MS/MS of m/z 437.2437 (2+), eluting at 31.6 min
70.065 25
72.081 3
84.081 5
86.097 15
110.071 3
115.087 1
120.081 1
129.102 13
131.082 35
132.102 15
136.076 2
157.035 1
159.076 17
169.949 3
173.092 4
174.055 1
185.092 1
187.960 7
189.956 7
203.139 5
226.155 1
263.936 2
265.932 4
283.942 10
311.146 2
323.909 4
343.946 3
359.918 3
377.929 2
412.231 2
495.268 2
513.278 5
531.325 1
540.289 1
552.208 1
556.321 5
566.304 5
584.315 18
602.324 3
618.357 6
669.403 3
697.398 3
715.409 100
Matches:
- SPRATASAL - moderate, 75%
- SAPSRATAL - very low, 15%
- something else - very low, 10%
More than one sequence is compatible with the scan.
Peak annotations (top candidate): 70.065 immonium P, 86.097 immonium L/I, 132.102 y1+, 185.092 b2+, 203.139 y2+, 412.231 b4+, 495.268 b5-H2O+, 513.278 b5+, 556.321 a6+, 566.304 b6-H2O+, 584.315 b6+

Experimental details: Species in the dataset: Homo sapiens and Human immunodeficiency virus 1. Recorded for this sample: strain: CD4.221-C*12:02; material: B lymphoblastoid cells; treatment: HIV-1 NL4-3 PolV472A infection; genotype: virus Pol V472A mutant; time: 3 days post infection; extract: HLA class I peptides (W6/32 immunoprecipitation); fraction: even fraction pool. Enzyme: none (no digestion step). Instrument: Q Exactive HF.